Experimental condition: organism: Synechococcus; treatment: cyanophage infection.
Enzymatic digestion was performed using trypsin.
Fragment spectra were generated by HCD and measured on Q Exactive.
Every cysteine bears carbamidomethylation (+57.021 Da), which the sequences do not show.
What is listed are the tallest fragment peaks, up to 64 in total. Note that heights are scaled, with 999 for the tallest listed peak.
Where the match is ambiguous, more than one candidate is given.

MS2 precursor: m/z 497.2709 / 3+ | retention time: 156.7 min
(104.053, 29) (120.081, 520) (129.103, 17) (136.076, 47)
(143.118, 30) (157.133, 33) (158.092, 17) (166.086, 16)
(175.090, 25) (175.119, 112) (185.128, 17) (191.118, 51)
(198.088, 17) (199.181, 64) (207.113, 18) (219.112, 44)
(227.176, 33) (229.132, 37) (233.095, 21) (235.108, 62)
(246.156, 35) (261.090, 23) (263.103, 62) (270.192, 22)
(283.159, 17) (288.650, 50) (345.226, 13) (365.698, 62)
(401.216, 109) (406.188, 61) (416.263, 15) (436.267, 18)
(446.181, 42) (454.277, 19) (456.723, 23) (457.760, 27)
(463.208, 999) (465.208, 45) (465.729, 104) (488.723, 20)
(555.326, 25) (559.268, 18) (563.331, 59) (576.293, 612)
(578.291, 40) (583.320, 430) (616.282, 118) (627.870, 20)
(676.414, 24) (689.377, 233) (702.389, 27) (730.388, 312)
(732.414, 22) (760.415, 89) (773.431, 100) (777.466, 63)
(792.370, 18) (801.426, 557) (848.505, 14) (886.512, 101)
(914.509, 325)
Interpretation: RLPSEFALLGCAR
Probability correct: 99%
Chemical formula: C65H108N20O18S
Precursor error: +2.5 ppm
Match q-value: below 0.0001
Residues the ladder does not order: R1-L2, P3-S4
Annotation:
120.081 immonium F
157.133 AL-CO internal
158.092 y1-NH3
175.119 y1
185.128 AL internal
191.118 FA-CO internal
199.181 LL-CO internal
219.112 FA internal
227.176 LL internal
229.132 y2-NH3
246.156 y2
270.192 b2
283.159 b5-H2O++
288.650 y5++
365.698 b6++
401.216 b7++
406.188 y3
436.267 b4-H2O
446.181 y4-NH3
454.277 b4
457.760 b8++
463.208 y4
555.326 a5
559.268 y5-NH3
576.293 y5
583.320 b5
689.377 y6
702.389 a6
730.388 b6
760.415 y7
773.431 a7
801.426 b7
886.512 a8
914.509 b8